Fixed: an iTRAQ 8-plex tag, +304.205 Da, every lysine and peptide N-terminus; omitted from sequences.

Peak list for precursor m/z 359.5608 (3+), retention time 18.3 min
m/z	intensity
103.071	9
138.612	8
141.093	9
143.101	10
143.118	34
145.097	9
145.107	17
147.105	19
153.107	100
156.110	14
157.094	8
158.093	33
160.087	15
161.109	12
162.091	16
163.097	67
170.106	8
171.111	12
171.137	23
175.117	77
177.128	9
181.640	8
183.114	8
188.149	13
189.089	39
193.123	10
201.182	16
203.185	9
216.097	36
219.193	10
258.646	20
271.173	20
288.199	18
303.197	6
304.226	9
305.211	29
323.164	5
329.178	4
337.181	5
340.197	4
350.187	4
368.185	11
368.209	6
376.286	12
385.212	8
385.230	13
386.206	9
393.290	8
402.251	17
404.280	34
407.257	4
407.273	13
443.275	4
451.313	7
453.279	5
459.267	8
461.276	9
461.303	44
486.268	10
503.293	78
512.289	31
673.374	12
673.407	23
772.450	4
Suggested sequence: VGITNLR 99%
Monoisotopic mass: 1075.6656 Da; Intensity explained: 36%; Cleavages seen: 6 of 6; Organism: Thermococcus eurythermalis; Observed mass: 1075.661 Da; Residues the ladder does not order: none
Interpreted peaks:
103.071	9	none
138.612	8	none
141.093	9	none
143.101	10	none
143.118	34	none
145.097	9	none
145.107	17	none
147.105	19	none
153.107	100	none
156.110	14	none
157.094	8	none
158.093	33	y1-NH3
160.087	15	none
161.109	12	none
162.091	16	none
163.097	67	none
170.106	8	none
171.111	12	none
171.137	23	none
175.117	77	y1
177.128	9	none
181.640	8	none
183.114	8	none
188.149	13	none
189.089	39	none
193.123	10	none
201.182	16	none
203.185	9	none
216.097	36	none
219.193	10	none
258.646	20	none
271.173	20	y2-NH3
288.199	18	y2
303.197	6	none
304.226	9	none
305.211	29	cleaved tag
323.164	5	none
329.178	4	none
337.181	5	none
340.197	4	none
350.187	4	none
368.185	11	none
368.209	6	none
376.286	12	a1
385.212	8	y3-NH3
385.230	13	none
386.206	9	internal GITN
393.290	8	none
402.251	17	y3
404.280	34	b1
407.257	4	none
407.273	13	none
443.275	4	none
451.313	7	none
453.279	5	none
459.267	8	none
461.276	9	none
461.303	44	b2
486.268	10	y4-NH3
503.293	78	y4
512.289	31	none
673.374	12	none
673.407	23	y6
772.450	4	b5-NH3

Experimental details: Sample: Thermococcus eurythermalis. Quantitative proteomics of the hyperthermophilic, piezophilic archaeon Thermococcus eurythermalis A501 under extreme stresses, here high hydrostatic pressure. Cells grown at 40 MPa (at 85°C and 95°C) were compared with the optimal condition (85°C, pH 7, 2.3% NaCl, 10 MPa), using quadruplicate cultures and 8-plex iTRAQ labelling. Conditions of this sample: strain: A501; material: cells; medium: Thermococcales rich medium; genome: CP008887-CP008888. The digestion used trypsin. Data were collected on TripleTOF 5600.